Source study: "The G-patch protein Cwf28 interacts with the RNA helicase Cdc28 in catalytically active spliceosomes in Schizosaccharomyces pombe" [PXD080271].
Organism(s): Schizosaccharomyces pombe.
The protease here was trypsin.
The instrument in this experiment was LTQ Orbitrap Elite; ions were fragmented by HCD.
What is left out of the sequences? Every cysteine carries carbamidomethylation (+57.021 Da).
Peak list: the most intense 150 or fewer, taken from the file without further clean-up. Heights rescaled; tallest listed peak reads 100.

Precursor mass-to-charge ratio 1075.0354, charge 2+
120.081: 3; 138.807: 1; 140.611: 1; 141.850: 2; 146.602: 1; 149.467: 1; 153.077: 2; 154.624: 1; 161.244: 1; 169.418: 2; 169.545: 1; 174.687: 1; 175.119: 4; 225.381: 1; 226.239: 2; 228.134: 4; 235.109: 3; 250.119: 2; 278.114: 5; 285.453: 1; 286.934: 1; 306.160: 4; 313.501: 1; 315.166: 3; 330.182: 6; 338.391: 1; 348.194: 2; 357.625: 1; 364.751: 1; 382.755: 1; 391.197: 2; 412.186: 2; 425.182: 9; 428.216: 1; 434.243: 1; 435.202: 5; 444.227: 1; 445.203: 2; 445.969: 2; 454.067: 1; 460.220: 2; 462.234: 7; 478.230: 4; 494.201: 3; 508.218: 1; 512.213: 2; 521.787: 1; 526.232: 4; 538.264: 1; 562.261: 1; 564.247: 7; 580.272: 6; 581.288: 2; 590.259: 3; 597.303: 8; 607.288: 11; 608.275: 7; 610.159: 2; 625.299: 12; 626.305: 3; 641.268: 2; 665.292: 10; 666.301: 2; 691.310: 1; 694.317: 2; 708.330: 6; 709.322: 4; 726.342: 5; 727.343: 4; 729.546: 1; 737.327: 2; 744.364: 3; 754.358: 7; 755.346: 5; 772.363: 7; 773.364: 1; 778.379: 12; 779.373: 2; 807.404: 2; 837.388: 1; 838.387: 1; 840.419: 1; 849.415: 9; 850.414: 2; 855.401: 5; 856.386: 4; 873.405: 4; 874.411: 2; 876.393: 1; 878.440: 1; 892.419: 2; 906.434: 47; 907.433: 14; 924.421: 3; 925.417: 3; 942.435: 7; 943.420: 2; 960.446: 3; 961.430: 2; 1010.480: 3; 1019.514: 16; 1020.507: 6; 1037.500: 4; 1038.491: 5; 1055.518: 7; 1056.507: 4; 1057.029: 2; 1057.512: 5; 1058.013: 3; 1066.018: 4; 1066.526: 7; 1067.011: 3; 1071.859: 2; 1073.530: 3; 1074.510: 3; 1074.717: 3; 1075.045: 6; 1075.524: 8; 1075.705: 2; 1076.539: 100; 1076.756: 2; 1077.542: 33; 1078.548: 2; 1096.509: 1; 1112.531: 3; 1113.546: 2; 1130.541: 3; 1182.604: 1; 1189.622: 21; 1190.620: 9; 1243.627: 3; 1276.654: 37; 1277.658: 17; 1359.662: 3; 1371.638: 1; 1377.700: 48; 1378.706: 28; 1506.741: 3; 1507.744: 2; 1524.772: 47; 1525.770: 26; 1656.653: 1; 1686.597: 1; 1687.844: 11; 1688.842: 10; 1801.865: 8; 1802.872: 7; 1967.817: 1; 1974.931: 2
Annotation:
120.08 immonium F
175.12 y1
228.13 int IN
235.11 b2
250.12 int NY-CO
278.11 int NY
306.16 y2
315.17 int SIN
330.18 b3-H2O
348.19 b3
391.20 int INY
412.19 int YFT
425.18 int NYF
435.20 y3
444.23 b4-H2O
445.20 b4-NH3
462.23 b4
478.23 int SINY
526.23 int NYFT
538.26 int INYF
564.25 y4
597.30 a5
607.29 b5-H2O
608.28 b5-NH3
625.30 b5
626.31 b5 13C
665.29 y5
666.30 y5 13C
754.36 b6-H2O
755.35 b6-NH3
772.36 b6
773.36 b6 13C
778.38 y6
849.42 y7
850.41 y7 13C
855.40 b7-H2O
856.39 b7-NH3
873.41 b7
874.41 b7 13C
906.43 y8
907.43 y8 13C
942.44 b8-H2O
943.42 b8-NH3
960.45 b8
1019.51 y9
1055.52 b9-H2O
1056.51 b9-NH3
1057.51 b9-NH3 13C
1066.02 parent-H2O++
1066.53 parent-NH3++
1112.53 b10-H2O
1130.54 b10
1189.62 y11
1190.62 y11 13C
1243.63 b11
1276.65 y12
1277.66 y12 13C
1377.70 y13
1378.71 y13 13C
1506.74 y14-H2O
1507.74 y14-H2O 13C
1524.77 y14
1525.77 y14 13C
1687.84 y15
1688.84 y15 13C
1801.87 y16
1802.87 y16 13C
1974.93 b18
ID: FSINYFTSIGLGALTEEMR
Confidence in the match: very strong, 99%
Modifications: none; Calculated mass: 2148.0561 Da; Precursor mass error: +0.0 ppm; Share of listed intensity explained: 65%; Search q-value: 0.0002; Species: Schizosaccharomyces pombe; Measured neutral mass: 2148.056 Da